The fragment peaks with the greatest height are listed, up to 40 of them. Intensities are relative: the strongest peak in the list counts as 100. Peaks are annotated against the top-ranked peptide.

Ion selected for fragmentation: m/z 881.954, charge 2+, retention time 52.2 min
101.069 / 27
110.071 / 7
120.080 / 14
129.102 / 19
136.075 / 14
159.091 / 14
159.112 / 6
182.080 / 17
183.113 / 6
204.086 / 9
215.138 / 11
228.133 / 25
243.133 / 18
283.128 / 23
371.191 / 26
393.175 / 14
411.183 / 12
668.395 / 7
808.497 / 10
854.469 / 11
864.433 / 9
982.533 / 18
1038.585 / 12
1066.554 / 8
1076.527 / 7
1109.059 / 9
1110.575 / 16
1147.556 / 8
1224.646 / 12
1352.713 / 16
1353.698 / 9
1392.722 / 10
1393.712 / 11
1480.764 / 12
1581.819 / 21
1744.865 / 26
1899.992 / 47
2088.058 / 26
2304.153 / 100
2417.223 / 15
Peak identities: {"182.080": "y(1)", "283.128": "y(2)", "411.183": "y(3)", "1392.722": "y(11)", "243.133": "b(2)", "371.191": "b(3)", "808.497": "b(7)", "1038.585": "b(9)", "1224.646": "b(10)", "1352.713": "b(11)", "1480.764": "b(12)", "1581.819": "b(13)", "393.175": "y(3)-H2O", "215.138": "a(2)", "668.395": "int(PIKVTE)", "101.069": "Q immonium", "136.075": "Y immonium", "159.091": "W immonium"}
Best match: IEQPIKVTEWQQTY
How sure: 99%
PTMs: none; Chemical formula: C81H123N19O25; Explained intensity: 40%; Cleavages seen: 8 of 13; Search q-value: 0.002; Source protein: Junction plakoglobin (Jup, Q02257); Location: 7-20; Species: Mus musculus; Neutral mass: 1761.893 Da

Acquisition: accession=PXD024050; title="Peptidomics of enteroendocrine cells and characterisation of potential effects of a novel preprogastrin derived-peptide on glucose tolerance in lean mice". This sample is of Mus musculus origin. Digestion protocol: none (no protease). Instrument: Q Exactive.